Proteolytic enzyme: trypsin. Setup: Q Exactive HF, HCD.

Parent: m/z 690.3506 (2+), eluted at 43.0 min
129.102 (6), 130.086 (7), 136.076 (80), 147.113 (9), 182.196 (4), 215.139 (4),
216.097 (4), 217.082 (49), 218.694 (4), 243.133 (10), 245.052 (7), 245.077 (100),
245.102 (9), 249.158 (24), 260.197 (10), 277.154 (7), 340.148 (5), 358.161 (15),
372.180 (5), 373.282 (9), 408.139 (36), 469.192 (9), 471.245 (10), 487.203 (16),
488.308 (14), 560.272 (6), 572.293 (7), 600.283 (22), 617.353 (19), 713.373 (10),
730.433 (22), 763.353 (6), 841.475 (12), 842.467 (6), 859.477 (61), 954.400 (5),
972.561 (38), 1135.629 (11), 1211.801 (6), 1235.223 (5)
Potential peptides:
#1 DEYIEIEDLLK (99%)
Modifications: none | Error: -0.1 ppm | Explained intensity: 82% | Bond coverage: 9 of 10 | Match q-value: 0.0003 | Order not fixed by the main ion series: D1-E2
Ions assigned:
129.102,y1-H2O
130.086,y1-NH3
136.076,Y immonium
147.113,y1
215.139,internal IE-CO
217.082,a2
243.133,internal IE
245.077,b2
249.158,internal YI-CO
260.197,y2
277.154,internal YI
340.148,internal IED-H2O
358.161,internal IED
373.282,y3
408.139,b3
471.245,internal IEDL
487.203,internal EIED
488.308,y4
617.353,y5
730.433,y6
763.353,b6
859.477,y7
972.561,y8
1135.629,y9